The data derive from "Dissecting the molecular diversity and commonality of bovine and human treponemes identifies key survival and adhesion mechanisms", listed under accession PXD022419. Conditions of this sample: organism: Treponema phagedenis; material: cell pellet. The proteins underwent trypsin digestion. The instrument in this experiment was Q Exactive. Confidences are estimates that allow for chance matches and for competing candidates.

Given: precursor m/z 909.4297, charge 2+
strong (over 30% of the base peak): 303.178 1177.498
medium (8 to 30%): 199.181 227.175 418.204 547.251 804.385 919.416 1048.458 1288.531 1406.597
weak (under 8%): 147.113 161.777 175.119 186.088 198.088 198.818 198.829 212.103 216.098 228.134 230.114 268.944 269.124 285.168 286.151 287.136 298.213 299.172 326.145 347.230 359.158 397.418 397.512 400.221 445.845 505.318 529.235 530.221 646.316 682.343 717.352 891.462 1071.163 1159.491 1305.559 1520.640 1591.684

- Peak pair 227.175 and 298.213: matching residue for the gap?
  A gap of 71.038 fits alanine (A), residue mass 71.037.

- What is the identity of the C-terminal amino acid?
  R, that is, arginine.

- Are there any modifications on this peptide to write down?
  No modifications to list.

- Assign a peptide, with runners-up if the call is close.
  1. ILANTQEEDSAVEDQR (0.99)

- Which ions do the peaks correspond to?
  175.12	y1
186.09	int. AN
198.09	int. NT-18
199.18	a2
212.10	int. TQ-18
216.10	int. NT
227.18	b2
230.11	int. TQ
269.12	int. ANT-18
285.17	y2-18
286.15	y2-17
287.14	int. ANT
298.21	b3
299.17	int. LAN
303.18	y2
359.16	int. TQE
400.22	int. LANT
418.20	y3
529.24	y4-18
530.22	y4-17
547.25	y4
646.32	y5
717.35	y6
804.39	y7
919.42	y8
1048.46	y9
1159.49	y10-18
1177.50	y10
1288.53	y11-17
1305.56	y11
1406.60	y12
1520.64	y13
1591.68	y14

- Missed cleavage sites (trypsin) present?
  No, none.

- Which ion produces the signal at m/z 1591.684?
  It is y14 at m/z 1591.684: the last 14 residues (ANTQEEDSAVEDQR), charge 1+.

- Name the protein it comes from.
  Putative 2-oxoacid-flavodoxin fused oxidoreductase:conserved protein 4Fe-4S cluster binding protein (ydbK, A0A0B7GX55, Treponema phagedenis), residues 924 to 939 (other genes whose proteins hold it: 1).